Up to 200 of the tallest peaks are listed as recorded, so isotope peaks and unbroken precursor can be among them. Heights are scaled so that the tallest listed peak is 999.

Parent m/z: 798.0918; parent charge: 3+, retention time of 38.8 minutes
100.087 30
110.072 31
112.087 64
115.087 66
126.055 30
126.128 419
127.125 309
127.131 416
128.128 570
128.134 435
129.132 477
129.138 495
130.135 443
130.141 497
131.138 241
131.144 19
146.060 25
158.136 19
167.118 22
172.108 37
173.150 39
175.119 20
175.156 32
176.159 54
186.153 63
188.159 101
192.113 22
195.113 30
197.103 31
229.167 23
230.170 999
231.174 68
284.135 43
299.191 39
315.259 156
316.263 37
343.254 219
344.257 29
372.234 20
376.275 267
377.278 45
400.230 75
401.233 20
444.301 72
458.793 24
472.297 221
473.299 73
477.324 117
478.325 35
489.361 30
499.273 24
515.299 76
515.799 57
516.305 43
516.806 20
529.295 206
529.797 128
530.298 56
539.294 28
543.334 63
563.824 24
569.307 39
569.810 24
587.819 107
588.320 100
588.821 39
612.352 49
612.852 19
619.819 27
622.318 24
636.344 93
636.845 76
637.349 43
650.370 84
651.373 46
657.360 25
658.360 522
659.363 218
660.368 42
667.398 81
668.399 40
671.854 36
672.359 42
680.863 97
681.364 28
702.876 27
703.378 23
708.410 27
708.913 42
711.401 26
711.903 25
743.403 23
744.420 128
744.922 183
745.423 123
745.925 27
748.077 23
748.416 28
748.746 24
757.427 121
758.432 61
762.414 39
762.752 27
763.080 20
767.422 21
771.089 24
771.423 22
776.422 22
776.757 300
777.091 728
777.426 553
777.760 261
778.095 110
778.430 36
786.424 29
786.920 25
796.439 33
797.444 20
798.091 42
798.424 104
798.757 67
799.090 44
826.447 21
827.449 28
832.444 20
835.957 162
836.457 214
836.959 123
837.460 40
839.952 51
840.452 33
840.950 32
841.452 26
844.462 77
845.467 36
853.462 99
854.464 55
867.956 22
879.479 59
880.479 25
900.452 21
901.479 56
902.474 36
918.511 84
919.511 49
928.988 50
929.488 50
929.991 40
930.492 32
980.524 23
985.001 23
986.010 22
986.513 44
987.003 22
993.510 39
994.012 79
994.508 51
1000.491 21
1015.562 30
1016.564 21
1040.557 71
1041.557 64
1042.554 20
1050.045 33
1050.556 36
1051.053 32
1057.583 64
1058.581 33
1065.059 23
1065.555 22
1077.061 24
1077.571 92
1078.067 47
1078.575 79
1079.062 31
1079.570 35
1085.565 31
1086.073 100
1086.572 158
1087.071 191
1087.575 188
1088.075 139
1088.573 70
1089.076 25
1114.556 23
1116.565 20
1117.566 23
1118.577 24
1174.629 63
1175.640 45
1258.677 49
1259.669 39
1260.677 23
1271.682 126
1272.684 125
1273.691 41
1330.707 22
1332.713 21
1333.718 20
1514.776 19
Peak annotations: 376.275 y1 +K(tmt); 477.324 y2 +T; 667.398 y3 +W(kyn); 796.439 y4 +E; 619.819 y8 2+; 867.956 y13 2+; 343.254 b1 +(tmt)-L; 472.297 b2 +E; 543.334 b3 +A; 658.360 b4 +D; 757.427 b5 +V; 844.462 b6 +S; 901.479 b7 +G; 1057.583 b8 +R; 529.295 b8 2+; 650.370 y3-NH3; 778.430 y4-H2O; 879.479 y5-CH4SO; 980.524 y6-CH4SO; 1077.571 y7-CH4SO; 1174.629 y8-CH4SO; 587.819 y8-CH4SO 2+; 1271.682 y9-CH4SO; 835.957 y13-CH4SO 2+; 826.447 b6-H2O; 1040.557 b8-NH3; 569.307 b9-NH3 2+; 1000.491 b16-NH3 2+; 315.259 a1; 444.301 a2; 776.757 parent-CH4SO 3+; 798.091 parent 3+; 400.230 internal-VSGR; 112.087 immonium R-NH3; 230.170 whole tag; 126.128 reporter; 127.125 reporter; 127.131 reporter; 128.128 reporter; 128.134 reporter; 129.132 reporter; 129.138 reporter; 130.135 reporter; 130.141 reporter; 131.138 reporter; 131.144 reporter; 231.174 whole tag M+1; 316.263 a1 M+1; 344.257 b1 M+1; 377.278 y1 M+1; 401.233 internal-VSGR M+1; 473.299 b2 M+1; 478.325 y2 M+1; 529.797 b8 2+ M+1; 530.298 b8 2+ M+2; 569.810 b9-NH3 2+ M+1; 588.320 y8-CH4SO 2+ M+1; 588.821 y8-CH4SO 2+ M+2; 651.373 y3-NH3 M+1; 659.363 b4 M+1; 660.368 b4 M+2; 668.399 y3 M+1; 758.432 b5 M+1; 777.091 parent-CH4SO 3+ M+1; 777.426 parent-CH4SO 3+ M+2; 777.760 parent-CH4SO 3+ M+3; 797.444 y4 M+1; 798.424 parent 3+ M+1; 798.757 parent 3+ M+2; 799.090 parent 3+ M+3; 836.457 y13-CH4SO 2+ M+1; 836.959 y13-CH4SO 2+ M+2; 837.460 y13-CH4SO 2+ M+3; 845.467 b6 M+1; 880.479 y5-CH4SO M+1; 1041.557 b8-NH3 M+1; 1042.554 b8-NH3 M+2; 1058.581 b8 M+1; 1078.575 y7-CH4SO M+1; 1079.570 y7-CH4SO M+2; 1175.640 y8-CH4SO M+1; 1272.684 y9-CH4SO M+1; 1273.691 y9-CH4SO M+2
Possible peptides:
1. (tmt)-LEADVSGRPPPTM(ox)EW(kyn)TK(tmt) (medium, 75%)
2. (tmt)-LEADVSGRPP(ox)PTMEW(kyn)TK(tmt) (very low, 5%)
3. (tmt)-LEADVSGRPPP(ox)TMEW(kyn)TK(tmt) (very low, 5%)
From protein: Titin (Ttn, A2ASS6)
Measured neutral mass: 2391.254 Da

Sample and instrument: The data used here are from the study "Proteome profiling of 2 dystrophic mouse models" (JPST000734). Source organism: Mus musculus. Sample conditions: strain: C57BL/6 background; material: tibialis anterior muscle; health: mixed: healthy and Duchenne muscular dystrophy models; multiplexed genotypes: wild type, mdx, mdx52 (3 mice each); fraction: IEF fraction 55. Cleavage enzyme: trypsin. These are HCD spectra acquired on Q Exactive.